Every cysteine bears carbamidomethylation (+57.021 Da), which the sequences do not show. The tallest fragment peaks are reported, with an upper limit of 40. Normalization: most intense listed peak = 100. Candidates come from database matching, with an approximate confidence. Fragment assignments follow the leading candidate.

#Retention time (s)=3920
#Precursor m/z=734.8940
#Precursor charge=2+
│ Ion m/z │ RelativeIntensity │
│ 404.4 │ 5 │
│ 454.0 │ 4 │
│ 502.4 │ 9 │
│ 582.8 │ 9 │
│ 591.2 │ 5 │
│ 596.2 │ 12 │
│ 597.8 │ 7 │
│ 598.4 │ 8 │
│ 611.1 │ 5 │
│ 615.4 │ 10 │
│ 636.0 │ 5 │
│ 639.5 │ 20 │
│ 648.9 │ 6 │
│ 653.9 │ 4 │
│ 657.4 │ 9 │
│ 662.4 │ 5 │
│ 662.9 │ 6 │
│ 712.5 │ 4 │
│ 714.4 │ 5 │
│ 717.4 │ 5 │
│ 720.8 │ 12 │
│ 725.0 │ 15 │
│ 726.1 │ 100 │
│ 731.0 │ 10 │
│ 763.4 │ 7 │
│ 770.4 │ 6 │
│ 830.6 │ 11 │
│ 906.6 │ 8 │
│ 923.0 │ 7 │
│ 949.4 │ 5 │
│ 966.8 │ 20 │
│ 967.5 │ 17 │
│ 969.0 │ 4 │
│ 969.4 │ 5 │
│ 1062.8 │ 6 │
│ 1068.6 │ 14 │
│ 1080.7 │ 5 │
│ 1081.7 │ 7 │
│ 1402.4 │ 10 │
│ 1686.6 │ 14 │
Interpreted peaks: 615.4 = y6+, 830.6 = y8+ +TN, 1068.6 = y10+ +TH, 639.5 = b6+, 1080.7 = b10+, 598.4 = y6-NH3+, 1062.8 = b10-H2O+, 502.4 = y5+ or b5+, 967.5 = y9+ or b9+, 726.1 = parent-H2O++
Matches: {"GVMLTHTNLIGNAK": "99%"}
Modifications: none
Calculated mass: 1467.7868 Da
Error: -9.1 ppm
Share of listed intensity explained: 47%
Bonds covered: 4 of 13
Protein: AMP binding domains-containing protein (dnm_037090, A0A975GNE0)
Position in protein: 213-226
Organism: Desulfonema magnum
Precursor neutral mass: 1467.773 Da
Order not fixed by the main ion series: G1-L4, T5-H6, T7-N8, G11-K14

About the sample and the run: This sample is of Desulfonema magnum str. Montpellier origin. Protease used: trypsin. The spectra were recorded on Bruker Daltonics amaZon series. Expect fragment mass errors of up to 0.5 m/z.